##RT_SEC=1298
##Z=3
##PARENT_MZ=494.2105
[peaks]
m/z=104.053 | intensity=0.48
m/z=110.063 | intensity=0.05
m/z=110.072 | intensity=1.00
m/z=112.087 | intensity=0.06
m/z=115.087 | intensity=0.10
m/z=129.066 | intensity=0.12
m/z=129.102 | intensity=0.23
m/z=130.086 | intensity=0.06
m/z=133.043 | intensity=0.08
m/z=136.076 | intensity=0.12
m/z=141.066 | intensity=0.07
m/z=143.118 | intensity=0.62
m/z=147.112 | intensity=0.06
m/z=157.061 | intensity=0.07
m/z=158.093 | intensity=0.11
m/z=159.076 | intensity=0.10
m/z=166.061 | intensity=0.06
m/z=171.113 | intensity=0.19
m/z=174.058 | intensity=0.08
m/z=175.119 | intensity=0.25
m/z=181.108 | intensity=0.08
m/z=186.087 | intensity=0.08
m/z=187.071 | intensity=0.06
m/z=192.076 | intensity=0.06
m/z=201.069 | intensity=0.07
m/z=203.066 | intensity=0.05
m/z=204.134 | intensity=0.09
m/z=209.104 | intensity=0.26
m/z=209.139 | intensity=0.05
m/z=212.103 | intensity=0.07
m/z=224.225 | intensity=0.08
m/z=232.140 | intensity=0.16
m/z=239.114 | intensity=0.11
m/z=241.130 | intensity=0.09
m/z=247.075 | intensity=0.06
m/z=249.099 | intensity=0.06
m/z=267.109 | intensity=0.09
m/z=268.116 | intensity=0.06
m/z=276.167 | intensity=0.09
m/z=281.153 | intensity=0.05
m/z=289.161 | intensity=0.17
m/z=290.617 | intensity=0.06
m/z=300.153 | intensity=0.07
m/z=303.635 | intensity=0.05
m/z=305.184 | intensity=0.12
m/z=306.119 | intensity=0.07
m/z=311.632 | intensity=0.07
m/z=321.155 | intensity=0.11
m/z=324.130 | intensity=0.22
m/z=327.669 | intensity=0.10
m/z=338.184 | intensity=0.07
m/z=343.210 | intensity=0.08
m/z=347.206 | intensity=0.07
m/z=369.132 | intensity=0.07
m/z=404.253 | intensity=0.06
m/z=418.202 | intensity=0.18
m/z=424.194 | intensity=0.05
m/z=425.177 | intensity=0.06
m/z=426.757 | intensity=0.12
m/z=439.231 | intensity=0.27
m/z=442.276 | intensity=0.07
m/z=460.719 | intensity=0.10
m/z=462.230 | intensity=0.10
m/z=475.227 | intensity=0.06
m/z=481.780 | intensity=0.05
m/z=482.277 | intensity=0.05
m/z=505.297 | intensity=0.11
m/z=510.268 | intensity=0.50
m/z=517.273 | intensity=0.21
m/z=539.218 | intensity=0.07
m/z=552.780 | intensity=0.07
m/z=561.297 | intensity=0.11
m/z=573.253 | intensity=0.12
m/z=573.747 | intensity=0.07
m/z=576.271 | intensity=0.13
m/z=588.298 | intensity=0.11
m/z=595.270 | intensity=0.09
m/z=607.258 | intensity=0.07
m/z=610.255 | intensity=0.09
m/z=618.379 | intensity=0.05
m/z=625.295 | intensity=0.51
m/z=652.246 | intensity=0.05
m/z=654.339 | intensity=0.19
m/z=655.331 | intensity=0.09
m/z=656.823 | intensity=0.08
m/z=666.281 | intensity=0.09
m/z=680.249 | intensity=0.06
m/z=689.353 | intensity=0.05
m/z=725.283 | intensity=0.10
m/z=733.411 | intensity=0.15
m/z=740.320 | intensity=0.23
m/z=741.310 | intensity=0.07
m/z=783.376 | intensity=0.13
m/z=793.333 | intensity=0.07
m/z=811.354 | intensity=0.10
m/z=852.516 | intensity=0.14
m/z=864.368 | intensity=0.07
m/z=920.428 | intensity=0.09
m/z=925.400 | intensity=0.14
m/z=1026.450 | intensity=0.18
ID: MDAHTNADDATRY [very high, 99%]
Modifications: none | Molecular formula: C59H89N19O24S | Calculated monoisotopic mass: 1479.6049 Da | Precursor mass error: +3.2 ppm | Matched intensity: 36% | From protein: Pyruvate dehydrogenase (Acetyl-transferring) E1 component subunit alpha (pdhA, A0ABY6IHU1) | Residues: 276-288 | Taxon: Streptomyces peucetius | Neutral mass: 1479.610 Da | Termini: one end was not made by the enzyme | Stretches of unproven order: M1-D2, A3-H4, R12-Y13
Identified fragments: imm. H (110.07); y5 (625.30); y4 (510.27); imm. M (104.05); y3 (439.23); y6 (740.32); internal DAH (324.13); y9 (1026.45); y8 (925.40); y10-H2O 2+ (573.25); imm. Y (136.08); y2-NH3 (321.16); y7 (811.35); y12-H2O 2+ (666.28); y10-NH3 2+ (573.75); y2 (338.18); b7 (741.31); imm. R-NH3 (112.09); b2 (247.08); internal DAHT (425.18); b6-H2O (652.25); internal AHTN (424.19)

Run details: The sample was prepared from Streptomyces peucetius subsp. caesius. Protein digestion was performed with trypsin. The instrument in this experiment was Q Exactive HF; ions were fragmented by HCD.